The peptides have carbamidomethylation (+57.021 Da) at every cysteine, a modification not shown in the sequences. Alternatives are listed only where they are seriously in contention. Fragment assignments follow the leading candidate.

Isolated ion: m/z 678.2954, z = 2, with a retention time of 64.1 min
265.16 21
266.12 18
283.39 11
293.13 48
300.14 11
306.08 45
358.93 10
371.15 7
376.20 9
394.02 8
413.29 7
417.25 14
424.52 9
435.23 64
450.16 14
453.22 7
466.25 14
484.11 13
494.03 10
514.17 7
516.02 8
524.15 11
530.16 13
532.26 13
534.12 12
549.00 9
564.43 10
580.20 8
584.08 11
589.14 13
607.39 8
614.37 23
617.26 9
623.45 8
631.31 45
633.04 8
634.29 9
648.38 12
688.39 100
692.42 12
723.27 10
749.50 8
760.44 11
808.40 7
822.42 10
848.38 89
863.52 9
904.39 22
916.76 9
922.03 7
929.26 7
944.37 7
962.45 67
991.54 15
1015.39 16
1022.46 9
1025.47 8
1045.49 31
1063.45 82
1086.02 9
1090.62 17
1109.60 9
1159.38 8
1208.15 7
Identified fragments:
- 265.16: a2
- 293.13: b2
- 306.08: y2
- 376.20: b3-H2O
- 417.25: y3-H2O
- 435.23: y3
- 532.26: y9^2+
- 631.31: y5
- 688.39: y6
- 822.42: b7
- 848.38: y7
- 904.39: b8-NH3
- 944.37: y8-H2O
- 962.45: y8
- 1022.46: a9
- 1063.45: y9
Possible sequences:
  YETNCGPVEMR (high)
Modifications: only the fixed ones
Molecular formula: C55H86N16O20S2
Theoretical neutral mass: 1354.5646 Da
Matched intensity: 56%
Observed mass: 1354.576 Da
Order taken from the database: Y1-E2, M10-R11

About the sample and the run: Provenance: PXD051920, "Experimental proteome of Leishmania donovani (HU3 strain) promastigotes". Organism of origin: Leishmania donovani. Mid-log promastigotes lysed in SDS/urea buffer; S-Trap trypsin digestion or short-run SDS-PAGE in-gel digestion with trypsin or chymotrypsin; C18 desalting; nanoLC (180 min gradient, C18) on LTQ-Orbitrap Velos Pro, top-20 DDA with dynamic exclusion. Sample details: strain: HU3; material: promastigote cells; time: mid-logarithmic growth phase; medium: RPMI with 10% fetal bovine serum and hemin. Protease: trypsin. Analysis was carried out on LTQ Orbitrap Velos. Fragment m/z values are accurate only to about 0.5.